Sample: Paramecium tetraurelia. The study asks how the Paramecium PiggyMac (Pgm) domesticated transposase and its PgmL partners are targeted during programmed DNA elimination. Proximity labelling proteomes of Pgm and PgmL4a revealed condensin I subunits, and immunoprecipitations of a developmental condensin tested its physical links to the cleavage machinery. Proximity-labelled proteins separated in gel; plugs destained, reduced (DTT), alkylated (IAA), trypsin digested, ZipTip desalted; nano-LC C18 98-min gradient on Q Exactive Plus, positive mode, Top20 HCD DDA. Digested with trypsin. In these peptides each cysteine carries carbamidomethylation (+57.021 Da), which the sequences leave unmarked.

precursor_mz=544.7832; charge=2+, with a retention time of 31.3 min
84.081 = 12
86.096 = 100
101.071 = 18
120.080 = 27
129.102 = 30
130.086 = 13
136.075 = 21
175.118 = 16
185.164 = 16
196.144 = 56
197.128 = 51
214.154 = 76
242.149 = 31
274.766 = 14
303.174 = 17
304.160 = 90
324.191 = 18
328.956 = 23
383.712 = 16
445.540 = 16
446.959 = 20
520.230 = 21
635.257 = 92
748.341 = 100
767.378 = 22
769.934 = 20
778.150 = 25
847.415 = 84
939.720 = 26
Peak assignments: [(175.12, "y1+ +R"), (304.16, "y2+ +E"), (520.23, "y4+ +TD"), (635.26, "y5+ +D"), (748.34, "y6+ +I"), (847.42, "y7+ +V"), (242.15, "b2+ +QI"), (324.19, "b3-NH3+"), (101.07, "a1+"), (214.15, "a2+"), (86.10, "Imm-L/I")]
Matches:
1. QIVIDTDER (confidence 99%)
Elemental formula: C45H77N13O18
Monoisotopic mass: 1087.5510 Da
Matched intensity: 60%
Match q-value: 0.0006
Protein match: Uncharacterized protein (GSPATT00000747001, A0CJR8)
Location: 221-229
Protein's organism: Paramecium tetraurelia
Precursor neutral mass: 1087.552 Da
Residues whose order the peaks leave open: Q1-I2, T6-D7